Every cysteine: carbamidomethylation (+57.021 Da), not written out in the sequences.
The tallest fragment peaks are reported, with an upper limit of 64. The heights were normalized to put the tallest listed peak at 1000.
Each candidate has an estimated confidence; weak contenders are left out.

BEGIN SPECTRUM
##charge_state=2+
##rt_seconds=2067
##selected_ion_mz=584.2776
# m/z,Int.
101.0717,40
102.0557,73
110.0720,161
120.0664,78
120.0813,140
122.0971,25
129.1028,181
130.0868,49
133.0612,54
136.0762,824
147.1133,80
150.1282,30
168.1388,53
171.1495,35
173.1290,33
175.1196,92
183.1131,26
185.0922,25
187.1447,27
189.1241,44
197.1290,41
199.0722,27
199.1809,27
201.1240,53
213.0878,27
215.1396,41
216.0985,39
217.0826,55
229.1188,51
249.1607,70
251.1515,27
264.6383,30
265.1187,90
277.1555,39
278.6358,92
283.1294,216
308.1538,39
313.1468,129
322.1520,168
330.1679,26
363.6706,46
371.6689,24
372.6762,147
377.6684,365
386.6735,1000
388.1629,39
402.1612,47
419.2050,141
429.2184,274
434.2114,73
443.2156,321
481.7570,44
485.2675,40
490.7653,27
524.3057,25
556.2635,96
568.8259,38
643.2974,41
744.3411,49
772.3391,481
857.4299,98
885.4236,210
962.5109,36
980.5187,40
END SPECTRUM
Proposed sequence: RFDHSEIYT (confidence 99%)
Modifications: none | Matched intensity: 72% | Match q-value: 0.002 | Stretches of unproven order: R1-D3
Annotation:
120.0664	y1
283.1294	y2
419.2050	b3
556.2635	b4
278.6358	b4 2+
643.2974	b5
322.1520	b5 2+
772.3391	b6
386.6735	b6 2+
885.4236	b7
443.2156	b7 2+
102.0557	y1-H2O
265.1187	y2-H2O
313.1468	b5-H2O 2+
377.6684	b6-H2O 2+
434.2114	b7-H2O 2+
744.3411	a6
857.4299	a7
199.0722	int(SE-H2O)
217.0826	int(SE)
249.1607	int(IY-CO)
277.1555	int(IY)
330.1679	int(SEI)
110.0720	imm H
120.0813	imm F
136.0762	imm Y

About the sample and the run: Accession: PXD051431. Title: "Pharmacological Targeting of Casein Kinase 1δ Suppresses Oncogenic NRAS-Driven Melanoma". Sample organism: Homo sapiens. The study asks how oncogenic NRAS Q61 mutants are stabilised in melanoma and identifies CK1δ and the deubiquitinase USP46 as regulators. Tandem affinity purification coupled to mass spectrometry was used to find interactors of FLAG-S-tagged NRAS Q61R and USP46, compared with an empty vector control, in melanoma cells. Conditions of this sample: strain: SK-MEL-103; material: cells; treatment: bait: FLAG-S-NRAS Q61R; extract: tandem affinity purification (anti-FLAG then S-protein). Protease used: trypsin. Instrument = Q Exactive; fragmentation = HCD.